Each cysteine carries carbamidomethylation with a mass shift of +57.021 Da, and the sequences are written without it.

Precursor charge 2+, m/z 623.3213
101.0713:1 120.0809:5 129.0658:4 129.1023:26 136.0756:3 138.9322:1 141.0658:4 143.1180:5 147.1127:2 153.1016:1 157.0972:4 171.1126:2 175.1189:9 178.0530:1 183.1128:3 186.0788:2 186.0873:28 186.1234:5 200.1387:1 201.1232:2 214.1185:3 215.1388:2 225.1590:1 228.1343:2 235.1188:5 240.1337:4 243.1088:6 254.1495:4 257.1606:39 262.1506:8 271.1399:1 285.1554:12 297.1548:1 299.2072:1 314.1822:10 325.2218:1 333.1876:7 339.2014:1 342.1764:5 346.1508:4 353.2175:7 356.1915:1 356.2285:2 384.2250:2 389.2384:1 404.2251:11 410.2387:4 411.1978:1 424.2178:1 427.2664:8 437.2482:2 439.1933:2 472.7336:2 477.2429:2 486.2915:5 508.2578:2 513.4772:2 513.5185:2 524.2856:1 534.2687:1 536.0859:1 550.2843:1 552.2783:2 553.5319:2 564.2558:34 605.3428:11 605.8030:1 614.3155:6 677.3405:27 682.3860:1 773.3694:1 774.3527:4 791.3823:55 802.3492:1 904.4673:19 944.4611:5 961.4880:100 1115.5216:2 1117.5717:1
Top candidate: AGGVGLNLCAASR - 99%
Chemical formula: C50H88N18O17S; Error: -1.2 ppm; Intensity explained: 79%; Bonds covered: 11 of 12; Protein match: Helicase-like transcription factor (Hltf, Q6PCN7); Protein positions: 908-920; Order not shown by the fragments: A1-G2
Peaks accounted for: [(101.0713, "a2+"), (129.0658, "b2+"), (129.1023, "internal GV-CO"), (143.1180, "internal GL-CO"), (157.0972, "internal GV"), (171.1126, "internal GL"), (175.1189, "y1+"), (186.0873, "b3+"), (200.1387, "internal LN-CO"), (214.1185, "internal GGV"), (228.1343, "internal LN"), (257.1606, "a4+"), (262.1506, "y2+"), (271.1399, "internal GGVG"), (285.1554, "b4+"), (314.1822, "a5+"), (333.1876, "y3+"), (342.1764, "b5+"), (384.2250, "internal VGLN"), (404.2251, "y4+"), (437.2482, "b6-H2O+"), (472.7336, "y9-NH3++"), (550.2843, "y11-H2O++"), (552.2783, "b7-NH3+"), (564.2558, "y5+"), (614.3155, "p-H2O++"), (677.3405, "y6+"), (682.3860, "b8+"), (773.3694, "y7-H2O+"), (774.3527, "y7-NH3+"), (791.3823, "y7+"), (904.4673, "y8+"), (944.4611, "y9-NH3+"), (961.4880, "y9+"), (1117.5717, "y11+")]

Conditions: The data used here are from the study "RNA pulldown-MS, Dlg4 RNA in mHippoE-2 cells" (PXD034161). This one is from Mus musculus. Experimental condition: strain: mHippoE-2; material: hippocampal cell line lysate; extract: RNA pulldown, streptavidin-agarose, biotin elution. The digestion used trypsin. The measurements were made on Q Exactive HF.